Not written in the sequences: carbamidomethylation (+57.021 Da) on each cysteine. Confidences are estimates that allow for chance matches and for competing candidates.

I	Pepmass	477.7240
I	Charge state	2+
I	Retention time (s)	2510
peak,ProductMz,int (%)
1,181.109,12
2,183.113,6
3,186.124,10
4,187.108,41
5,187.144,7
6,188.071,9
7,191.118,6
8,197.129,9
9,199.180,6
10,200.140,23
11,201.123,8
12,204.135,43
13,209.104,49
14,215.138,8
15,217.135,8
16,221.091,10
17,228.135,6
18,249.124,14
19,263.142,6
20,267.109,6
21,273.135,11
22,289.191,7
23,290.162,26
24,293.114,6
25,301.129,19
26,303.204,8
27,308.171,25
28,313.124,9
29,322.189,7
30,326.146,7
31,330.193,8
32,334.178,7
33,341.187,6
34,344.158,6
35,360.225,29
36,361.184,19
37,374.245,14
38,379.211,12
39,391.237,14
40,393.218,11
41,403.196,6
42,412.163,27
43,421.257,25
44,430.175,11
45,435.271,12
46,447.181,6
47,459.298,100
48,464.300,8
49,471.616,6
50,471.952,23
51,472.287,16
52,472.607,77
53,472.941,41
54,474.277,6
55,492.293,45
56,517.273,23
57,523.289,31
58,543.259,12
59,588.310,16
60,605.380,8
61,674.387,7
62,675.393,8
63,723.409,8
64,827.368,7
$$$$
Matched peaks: y2 (313.124), b2 (301.129), b3 (430.175), b4 (543.259), y2-CH4SO (249.124), b3-H2O (412.163), a2 (273.135)
Ranking: {"HYEIVFM[Oxidation]": "40%"}
Measured neutral mass: 953.433 Da

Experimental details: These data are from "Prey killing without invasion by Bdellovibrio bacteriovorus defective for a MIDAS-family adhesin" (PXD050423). Peptides were produced with trypsin as the protease. Setup: Q Exactive, HCD.